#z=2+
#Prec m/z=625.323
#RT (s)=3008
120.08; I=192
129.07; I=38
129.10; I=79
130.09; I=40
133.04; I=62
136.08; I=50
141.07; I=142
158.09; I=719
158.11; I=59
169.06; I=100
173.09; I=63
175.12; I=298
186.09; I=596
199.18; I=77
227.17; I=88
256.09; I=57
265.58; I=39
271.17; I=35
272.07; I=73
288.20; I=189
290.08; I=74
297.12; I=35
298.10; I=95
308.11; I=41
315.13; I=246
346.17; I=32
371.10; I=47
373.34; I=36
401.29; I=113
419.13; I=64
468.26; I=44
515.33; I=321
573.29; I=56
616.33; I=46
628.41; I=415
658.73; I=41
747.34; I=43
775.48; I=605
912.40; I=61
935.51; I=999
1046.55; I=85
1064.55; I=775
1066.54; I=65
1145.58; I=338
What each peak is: 175.12 (y1); 288.20 (y2); 401.29 (y3); 515.33 (y4); 628.41 (y5); 775.48 (y6); 935.51 (y7); 468.26 (y7++); 1064.55 (y8); 186.09 (b2); 315.13 (b3); 271.17 (y2-NH3); 1046.55 (y8-H2O); 169.06 (b2-NH3); 297.12 (b3-H2O); 298.10 (b3-NH3); 158.09 (a2); 199.18 (internal II-CO); 227.17 (internal II); 272.07 (internal EC(cam)-H2O); 290.08 (internal EC(cam)); 308.11 (internal C(cam)F); 120.08 (immonium F); 133.04 (immonium C(cam))
Peptide matches:
* NAEC(cam)FLNIIR, 99%
Modified residues: carbamidomethylation on C4
Chemical formula: C54H88N16O16S
Monoisotopic mass: 1248.6285 Da
Intensity explained: 82%
Protein match: Serine/threonine-protein phosphatase 2A regulatory subunit rsa-1 (rsa-1, O02217)
Location: 58-67
Taxon: Caenorhabditis elegans
Precursor neutral mass: 1248.631 Da
Order not shown by the fragments: N1-A2

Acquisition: The analysed material came from Caenorhabditis elegans. Sample conditions: material: embryos; treatment: heat stress (26 °C); extract: GFP-Trap immunoprecipitation. Proteins were cut into peptides with trypsin. Instrument: Orbitrap Exploris 480; fragmentation: HCD.